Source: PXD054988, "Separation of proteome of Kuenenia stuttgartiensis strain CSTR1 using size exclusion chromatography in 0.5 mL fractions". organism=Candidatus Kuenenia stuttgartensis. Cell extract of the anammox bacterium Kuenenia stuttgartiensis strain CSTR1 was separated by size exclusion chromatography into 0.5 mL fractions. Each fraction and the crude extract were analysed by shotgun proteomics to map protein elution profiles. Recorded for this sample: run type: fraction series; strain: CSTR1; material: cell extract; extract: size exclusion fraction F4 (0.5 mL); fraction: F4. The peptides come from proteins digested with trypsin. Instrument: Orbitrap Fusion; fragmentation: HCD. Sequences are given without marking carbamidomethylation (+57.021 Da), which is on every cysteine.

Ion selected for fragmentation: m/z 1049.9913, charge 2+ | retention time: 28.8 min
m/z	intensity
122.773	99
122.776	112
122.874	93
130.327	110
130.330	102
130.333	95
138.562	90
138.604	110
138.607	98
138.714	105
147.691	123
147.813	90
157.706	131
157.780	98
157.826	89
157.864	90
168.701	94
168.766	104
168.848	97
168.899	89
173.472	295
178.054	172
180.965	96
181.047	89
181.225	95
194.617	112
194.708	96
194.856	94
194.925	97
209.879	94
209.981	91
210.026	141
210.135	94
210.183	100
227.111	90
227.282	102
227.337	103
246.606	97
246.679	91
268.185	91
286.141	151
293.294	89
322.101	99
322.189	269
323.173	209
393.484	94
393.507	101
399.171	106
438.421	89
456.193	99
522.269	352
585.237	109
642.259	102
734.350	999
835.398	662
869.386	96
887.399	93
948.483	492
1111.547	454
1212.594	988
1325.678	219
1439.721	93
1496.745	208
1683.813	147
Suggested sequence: EVGMGEGNITYLTPDAEFR
Chance of being right: 0.99
Alternative assignments: none
Mods: none
Chemical formula: C91H139N23O32S
Matched intensity: 52%
Bond coverage: 11 of 18
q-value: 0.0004
Annotated peaks: 322.19 -> y2, 522.27 -> y4, 734.35 -> y6, 835.40 -> y7, 948.48 -> y8, 1111.55 -> y9, 1212.59 -> y10, 1325.68 -> y11, 1439.72 -> y12, 1496.75 -> y13, 286.14 -> b3, 887.40 -> b9, 399.17 -> b4-18, 456.19 -> b5-18, 585.24 -> b6-18, 642.26 -> b7-18, 869.39 -> b9-18